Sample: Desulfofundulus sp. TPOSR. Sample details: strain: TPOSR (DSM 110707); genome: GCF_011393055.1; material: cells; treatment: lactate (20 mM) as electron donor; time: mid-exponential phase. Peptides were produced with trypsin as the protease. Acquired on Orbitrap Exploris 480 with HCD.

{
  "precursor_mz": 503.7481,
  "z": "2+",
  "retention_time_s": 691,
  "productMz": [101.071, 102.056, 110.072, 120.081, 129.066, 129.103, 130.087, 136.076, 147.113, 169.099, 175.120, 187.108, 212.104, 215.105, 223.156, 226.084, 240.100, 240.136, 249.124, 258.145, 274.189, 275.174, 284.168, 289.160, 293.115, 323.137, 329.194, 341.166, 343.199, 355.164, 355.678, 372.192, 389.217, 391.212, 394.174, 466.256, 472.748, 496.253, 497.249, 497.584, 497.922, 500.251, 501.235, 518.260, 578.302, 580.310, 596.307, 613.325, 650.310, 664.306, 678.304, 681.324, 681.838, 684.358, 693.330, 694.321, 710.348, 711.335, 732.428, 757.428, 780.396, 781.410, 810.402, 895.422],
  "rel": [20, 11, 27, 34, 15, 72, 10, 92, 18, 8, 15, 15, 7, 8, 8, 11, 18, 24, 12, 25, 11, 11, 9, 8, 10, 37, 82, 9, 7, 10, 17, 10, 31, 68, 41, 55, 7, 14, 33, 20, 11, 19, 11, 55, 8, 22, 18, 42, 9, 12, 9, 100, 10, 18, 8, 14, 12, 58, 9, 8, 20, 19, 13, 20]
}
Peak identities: {"175.120": "y1", "329.194": "y3", "466.256": "y4", "613.325": "y5", "684.358": "y6", "781.410": "y7", "391.212": "y7^2", "226.084": "b2", "323.137": "b3", "394.174": "b4", "678.304": "b6", "650.310": "a6", "102.056": "immonium E", "110.072": "immonium H", "120.081": "immonium F"}
Suggested sequence: (pyro)-ENPAFHPGR 75%
Observed mass: 1005.482 Da